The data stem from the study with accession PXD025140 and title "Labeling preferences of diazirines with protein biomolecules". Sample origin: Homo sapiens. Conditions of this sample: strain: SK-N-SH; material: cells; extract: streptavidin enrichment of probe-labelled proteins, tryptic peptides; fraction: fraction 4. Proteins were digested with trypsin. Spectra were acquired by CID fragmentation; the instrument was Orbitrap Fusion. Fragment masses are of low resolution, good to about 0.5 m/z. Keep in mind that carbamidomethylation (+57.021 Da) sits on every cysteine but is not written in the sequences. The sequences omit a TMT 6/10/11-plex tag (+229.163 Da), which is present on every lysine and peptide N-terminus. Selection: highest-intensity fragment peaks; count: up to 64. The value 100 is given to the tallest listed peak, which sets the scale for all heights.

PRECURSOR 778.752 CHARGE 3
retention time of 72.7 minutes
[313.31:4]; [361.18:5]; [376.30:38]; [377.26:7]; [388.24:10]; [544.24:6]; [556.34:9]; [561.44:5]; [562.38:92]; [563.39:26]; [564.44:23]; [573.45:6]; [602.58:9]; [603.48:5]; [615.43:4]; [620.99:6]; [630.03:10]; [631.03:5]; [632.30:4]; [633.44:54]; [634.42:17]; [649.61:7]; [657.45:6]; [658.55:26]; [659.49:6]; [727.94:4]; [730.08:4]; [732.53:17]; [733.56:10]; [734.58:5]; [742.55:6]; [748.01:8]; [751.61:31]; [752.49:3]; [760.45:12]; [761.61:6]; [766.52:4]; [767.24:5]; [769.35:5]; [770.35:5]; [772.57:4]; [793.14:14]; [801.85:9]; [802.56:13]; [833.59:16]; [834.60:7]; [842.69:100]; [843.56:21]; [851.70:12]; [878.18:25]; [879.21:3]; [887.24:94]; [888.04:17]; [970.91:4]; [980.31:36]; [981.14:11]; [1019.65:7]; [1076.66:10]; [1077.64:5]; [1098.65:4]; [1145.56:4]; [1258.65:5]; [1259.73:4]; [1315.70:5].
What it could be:
  SAPATDGSGTALGWTVAWK (99%)
Molecular formula: C100[13C]8H166N24[15N]2O31
Matched intensity: 78%
Backbone bonds with an ion: 12 of 18
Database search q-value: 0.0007
Peak labels:
[313.31:4] = none; [361.18:5] = none; [376.30:38] = y1; [377.26:7] = y1 isotope; [388.24:10] = b2; [544.24:6] = none; [556.34:9] = b4; [561.44:5] = none; [562.38:92] = y2; [563.39:26] = y2 isotope; [564.44:23] = none; [573.45:6] = b11++; [602.58:9] = none; [603.48:5] = none; [615.43:4] = y3-H2O; [620.99:6] = b12-H2O++; [630.03:10] = b12++; [631.03:5] = none; [632.30:4] = none; [633.44:54] = y3; [634.42:17] = y3 isotope; [649.61:7] = none; [657.45:6] = b5; [658.55:26] = b13++; [659.49:6] = none; [727.94:4] = none; [730.08:4] = none; [732.53:17] = y4; [733.56:10] = y4 isotope; [734.58:5] = none; [742.55:6] = b14-H2O++; [748.01:8] = none; [751.61:31] = b14++; [752.49:3] = none; [760.45:12] = none; [761.61:6] = none; [766.52:4] = none; [767.24:5] = none; [769.35:5] = none; [770.35:5] = none; [772.57:4] = b6; [793.14:14] = b15-H2O++; [801.85:9] = b15++; [802.56:13] = none; [833.59:16] = y5; [834.60:7] = y5 isotope; [842.69:100] = b16-H2O++; [843.56:21] = none; [851.70:12] = b16++; [878.18:25] = b17-H2O++; [879.21:3] = none; [887.24:94] = b17++; [888.04:17] = none; [970.91:4] = none; [980.31:36] = b18++; [981.14:11] = none; [1019.65:7] = y6; [1076.66:10] = y7; [1077.64:5] = y7 isotope; [1098.65:4] = none; [1145.56:4] = b11; [1258.65:5] = b12; [1259.73:4] = b12 isotope; [1315.70:5] = b13.